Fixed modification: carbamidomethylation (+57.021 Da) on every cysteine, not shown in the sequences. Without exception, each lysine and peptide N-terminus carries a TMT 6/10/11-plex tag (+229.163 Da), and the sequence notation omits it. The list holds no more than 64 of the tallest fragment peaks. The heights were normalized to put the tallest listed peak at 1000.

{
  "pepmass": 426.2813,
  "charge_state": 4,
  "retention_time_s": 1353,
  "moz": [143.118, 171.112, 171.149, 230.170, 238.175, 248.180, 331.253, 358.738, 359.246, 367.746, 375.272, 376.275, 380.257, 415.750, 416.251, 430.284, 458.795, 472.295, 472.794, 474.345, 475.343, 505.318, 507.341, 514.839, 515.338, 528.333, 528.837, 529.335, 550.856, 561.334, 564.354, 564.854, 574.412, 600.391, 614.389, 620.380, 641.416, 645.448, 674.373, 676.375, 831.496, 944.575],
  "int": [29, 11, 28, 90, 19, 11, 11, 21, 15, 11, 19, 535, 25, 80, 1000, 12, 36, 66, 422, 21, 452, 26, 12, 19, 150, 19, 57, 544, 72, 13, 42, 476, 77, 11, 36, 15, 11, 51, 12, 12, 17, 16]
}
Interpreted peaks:
y1 376.275
y2 475.343
y2++ 238.175
y3 574.412
y4 645.448
b2++ 358.738
b3 831.496
b3++ 416.251
b4 944.575
b4++ 472.794
b5++ 529.335
b6++ 564.854
b7++ 614.389
y1-NH3 359.246
AV-CO internal 143.118
AV internal 171.112
tag ion 230.170
Candidate: KEDILAVVK
Probability: 99%
Formula: C70[13C]12H143N14[15N]3O20
Protein's organism: Qipengyuania flava
Observed mass: 1701.096 Da

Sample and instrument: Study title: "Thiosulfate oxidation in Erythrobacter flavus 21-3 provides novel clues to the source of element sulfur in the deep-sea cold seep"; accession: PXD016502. The sample was prepared from Qipengyuania flava. Sample conditions: strain: 21-3; genome: CP032228; material: cells; genotype: wild type; medium: 2216E marine broth in artificial seawater. The protease here was trypsin. Spectra from Q Exactive Plus, fragmentation method HCD.